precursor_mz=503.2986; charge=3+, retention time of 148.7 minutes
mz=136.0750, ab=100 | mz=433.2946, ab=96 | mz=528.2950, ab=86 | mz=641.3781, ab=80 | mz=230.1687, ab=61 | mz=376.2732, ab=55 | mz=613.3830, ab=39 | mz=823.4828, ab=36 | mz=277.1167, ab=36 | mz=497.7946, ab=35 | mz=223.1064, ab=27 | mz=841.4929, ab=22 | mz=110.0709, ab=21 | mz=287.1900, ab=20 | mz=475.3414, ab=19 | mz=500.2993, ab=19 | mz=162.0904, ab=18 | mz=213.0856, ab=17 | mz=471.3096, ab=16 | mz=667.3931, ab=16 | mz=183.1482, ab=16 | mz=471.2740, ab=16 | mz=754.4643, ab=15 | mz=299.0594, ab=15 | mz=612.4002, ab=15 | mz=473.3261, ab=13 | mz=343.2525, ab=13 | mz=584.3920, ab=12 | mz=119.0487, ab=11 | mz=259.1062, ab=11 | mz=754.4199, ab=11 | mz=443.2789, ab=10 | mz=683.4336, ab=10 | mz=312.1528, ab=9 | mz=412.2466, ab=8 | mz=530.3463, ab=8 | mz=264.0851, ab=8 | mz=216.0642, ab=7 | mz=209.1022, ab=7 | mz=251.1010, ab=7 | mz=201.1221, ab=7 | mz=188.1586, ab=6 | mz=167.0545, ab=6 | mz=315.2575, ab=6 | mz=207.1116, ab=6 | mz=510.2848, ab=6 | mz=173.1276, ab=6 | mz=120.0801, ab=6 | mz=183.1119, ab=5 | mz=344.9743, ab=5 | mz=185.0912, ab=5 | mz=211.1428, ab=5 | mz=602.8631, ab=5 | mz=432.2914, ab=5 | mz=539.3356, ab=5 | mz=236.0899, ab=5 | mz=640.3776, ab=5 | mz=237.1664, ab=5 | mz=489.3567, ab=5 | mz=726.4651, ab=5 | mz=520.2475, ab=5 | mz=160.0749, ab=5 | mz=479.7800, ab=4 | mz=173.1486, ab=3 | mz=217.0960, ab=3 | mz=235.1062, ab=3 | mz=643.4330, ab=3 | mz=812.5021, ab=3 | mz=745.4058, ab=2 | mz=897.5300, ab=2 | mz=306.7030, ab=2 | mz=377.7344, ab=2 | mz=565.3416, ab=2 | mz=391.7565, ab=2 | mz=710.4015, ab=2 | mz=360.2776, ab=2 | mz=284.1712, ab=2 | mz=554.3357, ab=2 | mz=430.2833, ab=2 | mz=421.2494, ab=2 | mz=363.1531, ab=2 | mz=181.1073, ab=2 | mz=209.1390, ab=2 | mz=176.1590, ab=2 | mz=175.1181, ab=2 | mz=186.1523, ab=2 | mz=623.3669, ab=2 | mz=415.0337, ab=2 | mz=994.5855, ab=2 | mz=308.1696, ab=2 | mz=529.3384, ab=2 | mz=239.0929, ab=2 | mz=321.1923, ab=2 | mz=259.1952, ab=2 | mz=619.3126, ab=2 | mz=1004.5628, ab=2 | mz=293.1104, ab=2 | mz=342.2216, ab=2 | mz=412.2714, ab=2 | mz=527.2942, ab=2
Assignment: [TMT6plex]-GPSGLLSYAGK[TMT6plex]
Chance of being right: 0.99
Modifications: a TMT 6/10/11-plex tag on the N-terminus and a TMT 6/10/11-plex tag on K11
Calculated monoisotopic mass: 1506.8812 Da
Matched intensity: 62%
Bonds covered: 9 of 10
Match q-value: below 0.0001
Precursor neutral mass: 1506.874 Da
Residues whose order the peaks leave open: P2-S3
Fragment ions: {"376.2732": "y1", "433.2946": "y2", "667.3931": "y4", "754.4199": "y5", "287.1900": "b1", "471.2740": "b3", "528.2950": "b4", "641.3781": "b5", "754.4643": "b6", "841.4929": "b7", "1004.5628": "b8", "510.2848": "b4-H2O", "623.3669": "b5-H2O", "823.4828": "b7-H2O", "259.1952": "a1", "443.2789": "a3", "500.2993": "a4", "613.3830": "a5", "726.4651": "a6", "173.1276": "internal-LS-CO", "183.1119": "internal-LS-H2O", "185.0912": "internal-PS", "201.1221": "internal-LS", "207.1116": "internal-YA-CO", "223.1064": "internal-SY-CO", "235.1062": "internal-YA", "251.1010": "internal-SY", "136.0750": "imm. Y", "230.1687": "tag ion"}

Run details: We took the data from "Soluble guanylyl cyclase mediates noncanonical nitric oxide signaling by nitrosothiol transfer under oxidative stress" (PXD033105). The study covers Mus musculus and Rattus norvegicus. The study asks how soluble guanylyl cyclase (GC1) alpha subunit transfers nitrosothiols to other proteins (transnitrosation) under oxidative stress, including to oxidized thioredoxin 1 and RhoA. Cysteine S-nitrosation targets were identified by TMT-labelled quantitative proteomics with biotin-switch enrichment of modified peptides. Proteins were proteolysed with trypsin. Analysis was carried out on Q Exactive HF.